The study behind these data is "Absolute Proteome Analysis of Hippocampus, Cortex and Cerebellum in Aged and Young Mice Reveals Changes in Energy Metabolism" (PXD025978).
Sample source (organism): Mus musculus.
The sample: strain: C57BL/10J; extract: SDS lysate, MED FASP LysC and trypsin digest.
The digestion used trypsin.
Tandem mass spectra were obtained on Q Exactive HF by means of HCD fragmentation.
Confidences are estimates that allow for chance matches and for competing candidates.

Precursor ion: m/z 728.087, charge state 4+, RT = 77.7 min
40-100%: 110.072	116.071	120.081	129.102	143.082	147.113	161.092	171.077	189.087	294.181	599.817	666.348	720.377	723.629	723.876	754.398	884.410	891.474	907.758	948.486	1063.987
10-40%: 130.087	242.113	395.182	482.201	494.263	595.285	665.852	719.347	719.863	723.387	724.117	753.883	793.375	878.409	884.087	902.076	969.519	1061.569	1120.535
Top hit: STAGDTHLGGEDFDNRMVN[+0.9840]HFIAEFK
Match confidence: toss-up, 55%
Not ruled out: STAGDTHLGGEDFDN[+0.9840]RMVNHFIAEFK (long shot, 35%)
Protein match: Heat shock cognate 71 kDa protein (Hspa8, P63017)
Protein positions: 221-246
Neutral mass: 2908.319 Da
Marked peaks for the leading candidate:
imm. H	110.072
imm. F	120.081
y1-H2O	129.102
y1-NH3	130.087
y1	147.113
a2	161.092
b2-H2O	171.077
b2	189.087
b3-H2O	242.113
y2	294.181
y4	494.263
y12 2+	753.883
y23 3+	884.087
y7	891.474
y24 3+	907.758
y18 2+	1063.987
y19 2+	1120.535